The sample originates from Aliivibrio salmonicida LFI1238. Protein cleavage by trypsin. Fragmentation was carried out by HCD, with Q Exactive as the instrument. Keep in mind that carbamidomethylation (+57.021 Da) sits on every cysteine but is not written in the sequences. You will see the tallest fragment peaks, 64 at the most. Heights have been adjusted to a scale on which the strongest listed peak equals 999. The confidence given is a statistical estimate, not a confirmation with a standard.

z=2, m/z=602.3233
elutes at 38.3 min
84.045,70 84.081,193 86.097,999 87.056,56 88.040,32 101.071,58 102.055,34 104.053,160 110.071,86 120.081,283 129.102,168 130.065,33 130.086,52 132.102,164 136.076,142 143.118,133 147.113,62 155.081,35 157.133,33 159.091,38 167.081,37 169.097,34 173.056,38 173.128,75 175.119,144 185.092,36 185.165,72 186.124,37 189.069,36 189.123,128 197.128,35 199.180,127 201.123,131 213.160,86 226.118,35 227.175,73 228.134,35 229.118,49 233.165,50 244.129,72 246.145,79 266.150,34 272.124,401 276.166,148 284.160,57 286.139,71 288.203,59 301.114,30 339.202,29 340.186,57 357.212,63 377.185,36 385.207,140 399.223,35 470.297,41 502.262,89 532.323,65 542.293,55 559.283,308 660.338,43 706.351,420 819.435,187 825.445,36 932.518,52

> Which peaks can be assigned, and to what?
  175.119 y1
  276.166 y2
  502.262 y4
  559.283 y5
  706.351 y6
  819.435 y7
  932.518 y8
  173.056 b2
  272.124 b3
  385.207 b4
  244.129 a3
  357.212 a4
  155.081 internal GP
  185.165 internal VL-CO
  199.180 internal LL-CO
  213.160 internal VL
  227.175 internal LL
  84.045 imm E-H2O
  86.097 imm L/I
  88.040 imm D
  102.055 imm E
  120.081 imm F

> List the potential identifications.
GDVLLFGPETR
Estimated confidence: 99%

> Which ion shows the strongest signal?
m/z 86.097 = imm L/I; the immonium ion of leucine or isoleucine.

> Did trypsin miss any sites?
There are none.